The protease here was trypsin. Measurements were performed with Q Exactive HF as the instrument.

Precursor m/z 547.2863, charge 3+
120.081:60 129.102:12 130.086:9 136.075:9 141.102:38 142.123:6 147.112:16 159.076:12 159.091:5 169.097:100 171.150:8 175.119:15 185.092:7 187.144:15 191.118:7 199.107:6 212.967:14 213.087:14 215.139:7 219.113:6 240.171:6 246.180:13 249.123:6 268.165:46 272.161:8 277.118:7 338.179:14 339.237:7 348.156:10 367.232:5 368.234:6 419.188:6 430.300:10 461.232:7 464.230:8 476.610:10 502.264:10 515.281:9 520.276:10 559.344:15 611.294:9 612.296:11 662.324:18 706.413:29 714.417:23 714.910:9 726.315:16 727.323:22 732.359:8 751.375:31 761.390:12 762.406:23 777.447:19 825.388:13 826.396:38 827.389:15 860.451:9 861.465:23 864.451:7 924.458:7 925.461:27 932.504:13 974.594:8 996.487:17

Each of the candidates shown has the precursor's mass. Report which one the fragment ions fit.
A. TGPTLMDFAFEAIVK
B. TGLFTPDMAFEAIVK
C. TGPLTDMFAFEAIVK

Answer: B
In terms of matched b and y ions, the counts are 8 for A, 10 for B and 7 for C.

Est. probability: 99%
Matched peaks: imm. F = 120.081 | y1-H2O = 129.102 | y1-NH3 = 130.086 | y1 = 147.112 | b2 = 159.076 | y2 = 246.180 | b3 = 272.161 | int AFE = 348.156 | y4 = 430.300 | b5-H2O = 502.264 | b5 = 520.276 | y5 = 559.344 | y6 = 706.413 | b7 = 732.359 | y14-NH3^2+ = 761.390 | y7 = 777.447